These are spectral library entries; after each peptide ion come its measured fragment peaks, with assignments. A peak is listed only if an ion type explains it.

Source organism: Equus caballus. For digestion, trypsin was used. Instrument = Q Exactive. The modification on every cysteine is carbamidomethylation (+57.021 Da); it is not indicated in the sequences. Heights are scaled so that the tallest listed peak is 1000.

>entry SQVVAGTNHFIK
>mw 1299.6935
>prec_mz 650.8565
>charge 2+
#m/z, intensity, assignment
1085.612, 43, y10
986.544, 84, y9
887.474, 119, y8
816.438, 70, y7
544.327, 41, y4
407.266, 29, y3
315.167, 226, b3
298.140, 32, b3-NH3
285.135, 42, internal-HF
252.110, 23, internal-NH
216.098, 1000, b2
199.145, 27, internal-VV
199.072, 88, b2-NH3
198.088, 26, b2-H2O
188.103, 44, a2
171.150, 60, internal-VV-CO
147.113, 58, y1
130.087, 39, y1-NH3
129.103, 50, y1-H2O
110.072, 86, imm. H
101.072, 34, imm. Q
Probability correct: 0.99